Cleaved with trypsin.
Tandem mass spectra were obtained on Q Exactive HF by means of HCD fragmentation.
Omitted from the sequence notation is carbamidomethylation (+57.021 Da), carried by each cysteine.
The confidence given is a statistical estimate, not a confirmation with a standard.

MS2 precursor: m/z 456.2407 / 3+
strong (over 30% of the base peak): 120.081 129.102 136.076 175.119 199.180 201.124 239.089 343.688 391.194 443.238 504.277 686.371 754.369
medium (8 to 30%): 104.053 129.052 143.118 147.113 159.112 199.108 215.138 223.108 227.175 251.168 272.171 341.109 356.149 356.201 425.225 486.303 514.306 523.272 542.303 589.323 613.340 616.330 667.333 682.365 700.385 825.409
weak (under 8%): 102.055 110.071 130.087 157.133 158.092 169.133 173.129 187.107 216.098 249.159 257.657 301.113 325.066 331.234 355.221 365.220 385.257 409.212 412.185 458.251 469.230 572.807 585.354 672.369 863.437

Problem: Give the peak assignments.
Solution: 136.08 [Y immonium] | 158.09 [y1-NH3+] | 175.12 [y1+] | 356.20 [b3+] | 391.19 [y3+] | 425.23 [b4-H2O+] | 443.24 [b4+] | 504.28 [y4+] | 514.31 [a5+] | 542.30 [b5+] | 613.34 [b6+] | 667.33 [y5+] | 682.37 [b7-H2O+] | 754.37 [y6+] | 825.41 [y7+] | 863.44 [b8+]

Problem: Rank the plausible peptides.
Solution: RAQSVASYLTDR - 0.99

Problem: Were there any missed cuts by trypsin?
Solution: 1 found, after R1.

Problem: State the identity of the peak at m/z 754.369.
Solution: mz=754.369; ion=y6+; description=the last 6 residues (SYLTDR), charge 1+

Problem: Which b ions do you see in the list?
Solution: b3, b4, b5, b6 and b8.

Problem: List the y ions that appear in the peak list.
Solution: y1, y3, y4, y5, y6 and y7.